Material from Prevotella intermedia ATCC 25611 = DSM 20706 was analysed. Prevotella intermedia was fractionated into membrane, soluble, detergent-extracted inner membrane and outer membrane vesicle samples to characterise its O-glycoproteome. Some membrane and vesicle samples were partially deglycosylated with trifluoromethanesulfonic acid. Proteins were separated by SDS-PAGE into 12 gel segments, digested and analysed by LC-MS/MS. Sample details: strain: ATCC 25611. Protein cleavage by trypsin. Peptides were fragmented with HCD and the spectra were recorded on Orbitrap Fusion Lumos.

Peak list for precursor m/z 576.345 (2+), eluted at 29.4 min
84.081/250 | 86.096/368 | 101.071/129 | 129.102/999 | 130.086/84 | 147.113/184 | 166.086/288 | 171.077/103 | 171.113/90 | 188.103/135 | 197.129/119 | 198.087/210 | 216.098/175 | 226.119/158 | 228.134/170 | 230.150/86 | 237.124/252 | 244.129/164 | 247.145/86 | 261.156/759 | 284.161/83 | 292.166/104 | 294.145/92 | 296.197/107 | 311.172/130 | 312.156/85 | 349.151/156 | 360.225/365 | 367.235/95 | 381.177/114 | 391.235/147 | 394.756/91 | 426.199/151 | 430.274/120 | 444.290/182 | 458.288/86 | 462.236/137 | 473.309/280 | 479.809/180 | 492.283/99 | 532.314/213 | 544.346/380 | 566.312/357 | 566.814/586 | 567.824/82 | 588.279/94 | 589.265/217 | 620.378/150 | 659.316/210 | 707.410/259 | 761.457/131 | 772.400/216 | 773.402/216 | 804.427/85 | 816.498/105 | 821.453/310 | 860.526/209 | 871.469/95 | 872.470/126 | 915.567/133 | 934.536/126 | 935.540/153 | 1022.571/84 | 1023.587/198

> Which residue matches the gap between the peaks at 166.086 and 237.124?
The step is 71.038; alanine (A) has residue mass 71.037 and matches it.

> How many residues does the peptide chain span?
It has 10 residues.

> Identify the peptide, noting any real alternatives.
KYVTKPVVAF
Probability: 0.99

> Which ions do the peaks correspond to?
y1 (166.086), y2 (237.124), immonium K-NH3 (84.081), y5 (532.314), y8 (860.526), y9 (1023.587), b5 (620.378), b3 (391.235), b8 (915.567), y7 (761.457), b7 (816.498), b2 (292.166), b4 (492.283), b8 2+ (458.288)

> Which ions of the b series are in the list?
b2, b3, b4, b5, b7 and b8.